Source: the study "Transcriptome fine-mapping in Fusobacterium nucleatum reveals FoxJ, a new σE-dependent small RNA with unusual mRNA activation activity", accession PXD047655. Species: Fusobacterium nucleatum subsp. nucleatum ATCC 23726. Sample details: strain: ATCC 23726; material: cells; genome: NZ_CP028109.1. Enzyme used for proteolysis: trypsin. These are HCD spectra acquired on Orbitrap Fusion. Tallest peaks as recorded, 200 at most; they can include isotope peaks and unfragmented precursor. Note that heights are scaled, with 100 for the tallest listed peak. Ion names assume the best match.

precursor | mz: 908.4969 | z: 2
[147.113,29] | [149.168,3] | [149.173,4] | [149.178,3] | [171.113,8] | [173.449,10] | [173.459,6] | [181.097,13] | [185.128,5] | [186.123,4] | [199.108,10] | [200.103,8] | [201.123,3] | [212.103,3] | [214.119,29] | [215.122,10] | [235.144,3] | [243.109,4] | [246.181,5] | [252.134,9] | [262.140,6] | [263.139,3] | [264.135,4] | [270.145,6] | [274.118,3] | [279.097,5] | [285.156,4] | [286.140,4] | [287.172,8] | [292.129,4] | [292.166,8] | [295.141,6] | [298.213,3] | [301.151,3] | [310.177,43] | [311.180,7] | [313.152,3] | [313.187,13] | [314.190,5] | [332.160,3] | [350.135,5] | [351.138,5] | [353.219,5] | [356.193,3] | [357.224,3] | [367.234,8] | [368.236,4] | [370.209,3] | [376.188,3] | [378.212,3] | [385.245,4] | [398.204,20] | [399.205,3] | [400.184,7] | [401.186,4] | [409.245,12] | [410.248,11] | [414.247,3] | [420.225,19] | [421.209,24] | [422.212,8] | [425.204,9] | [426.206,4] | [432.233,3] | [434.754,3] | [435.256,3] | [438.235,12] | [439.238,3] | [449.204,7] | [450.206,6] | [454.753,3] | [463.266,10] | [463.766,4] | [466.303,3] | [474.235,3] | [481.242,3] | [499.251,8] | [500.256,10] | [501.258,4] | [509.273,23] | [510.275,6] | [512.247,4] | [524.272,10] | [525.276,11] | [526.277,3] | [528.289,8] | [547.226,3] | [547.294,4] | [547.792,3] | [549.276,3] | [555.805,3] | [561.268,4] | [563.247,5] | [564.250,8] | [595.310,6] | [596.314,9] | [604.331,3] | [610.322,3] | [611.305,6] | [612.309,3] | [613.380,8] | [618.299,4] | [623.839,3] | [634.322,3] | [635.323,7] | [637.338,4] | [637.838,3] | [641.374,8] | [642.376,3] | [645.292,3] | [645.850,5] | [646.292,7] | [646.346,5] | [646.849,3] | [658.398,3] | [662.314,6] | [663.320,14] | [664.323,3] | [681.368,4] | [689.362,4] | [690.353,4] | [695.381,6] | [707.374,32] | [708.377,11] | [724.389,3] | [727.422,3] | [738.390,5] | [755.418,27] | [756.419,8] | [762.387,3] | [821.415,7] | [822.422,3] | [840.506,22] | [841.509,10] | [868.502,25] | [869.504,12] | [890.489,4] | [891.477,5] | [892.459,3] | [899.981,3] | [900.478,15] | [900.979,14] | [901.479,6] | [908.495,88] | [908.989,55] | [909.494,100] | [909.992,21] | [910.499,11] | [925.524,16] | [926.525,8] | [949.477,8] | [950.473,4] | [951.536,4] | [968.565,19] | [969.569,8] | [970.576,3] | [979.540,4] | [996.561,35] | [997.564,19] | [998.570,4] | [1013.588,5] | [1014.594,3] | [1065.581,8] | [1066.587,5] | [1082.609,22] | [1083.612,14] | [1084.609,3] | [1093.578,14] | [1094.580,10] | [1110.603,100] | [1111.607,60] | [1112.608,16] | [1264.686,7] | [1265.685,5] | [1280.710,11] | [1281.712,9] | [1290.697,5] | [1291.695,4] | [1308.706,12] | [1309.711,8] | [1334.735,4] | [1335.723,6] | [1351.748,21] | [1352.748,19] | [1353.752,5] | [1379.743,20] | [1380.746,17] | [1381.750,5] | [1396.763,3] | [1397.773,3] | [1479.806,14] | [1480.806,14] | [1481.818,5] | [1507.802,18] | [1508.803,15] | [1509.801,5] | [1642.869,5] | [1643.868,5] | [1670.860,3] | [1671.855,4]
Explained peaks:
147.113,y1 +K
310.177,y2 +Y
438.235,y3 +Q
509.273,y4 +A
610.322,y5 +T
707.374,y6 +P
821.415,y7 +N
892.459,y8 +A
949.477,y9 +G
292.166,y2-H2O
420.225,y3-H2O
421.209,y3-NH3
689.362,y6-H2O
690.353,y6-NH3
1670.860,y16-NH3
645.850,b13-NH3++
681.368,b14-NH3++
899.981,parent-NH3++
908.495,parent++
311.180,y2 13C
422.212,y3-NH3 13C
439.238,y3 13C
510.275,y4 13C
646.346,b13-NH3++ 13C
646.849,b13-NH3++ 13C2
708.377,y6 13C
822.422,y7 13C
908.989,parent++ 13C
909.494,parent++ 13C2
909.992,parent++ 13C3
950.473,y9 13C
1671.855,y16-NH3 13C
Potential peptides:
1. KLNGNLNIGANPTAQYK (confidence 0.90)
Modified residues: none
Molecular formula: C79H130N24O25
Bond coverage: 9 of 16
Precursor neutral mass: 1814.979 Da